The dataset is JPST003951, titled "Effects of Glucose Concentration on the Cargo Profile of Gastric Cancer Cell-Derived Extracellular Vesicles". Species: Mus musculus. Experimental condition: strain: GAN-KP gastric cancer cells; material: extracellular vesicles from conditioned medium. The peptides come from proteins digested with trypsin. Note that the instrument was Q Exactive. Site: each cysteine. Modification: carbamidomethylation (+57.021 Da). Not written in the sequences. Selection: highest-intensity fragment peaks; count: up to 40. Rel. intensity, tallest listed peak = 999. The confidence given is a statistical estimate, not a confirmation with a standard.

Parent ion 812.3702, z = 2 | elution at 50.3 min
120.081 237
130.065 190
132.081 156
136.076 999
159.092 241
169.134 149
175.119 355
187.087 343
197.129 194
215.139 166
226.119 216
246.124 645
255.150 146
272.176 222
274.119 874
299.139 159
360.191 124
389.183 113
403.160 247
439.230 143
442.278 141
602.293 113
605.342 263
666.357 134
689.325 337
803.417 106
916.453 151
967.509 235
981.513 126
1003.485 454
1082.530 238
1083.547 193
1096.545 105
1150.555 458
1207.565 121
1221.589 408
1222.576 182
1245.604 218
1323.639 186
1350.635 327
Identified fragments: imm(Y) at 136.076 | b2 at 274.119 | a2 at 246.124 | y9 at 1150.555 | y8 at 1003.485 | y10 at 1221.589 | y1 at 175.119 | y5 at 689.325 | y11 at 1350.635 | b3 at 403.160 | imm(W) at 159.092 | imm(F) at 120.081 | y7 at 916.453 | y3 at 439.230 | y4 at 602.293
Sequence: SWEAFSNLSYYTR, fairly confident
Modified residues: none; Theoretical neutral mass: 1622.7365 Da; Precursor mass error: -6.6 ppm; Intensity explained: 58%; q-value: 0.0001; Taxon: Mus musculus; Precursor neutral mass: 1622.726 Da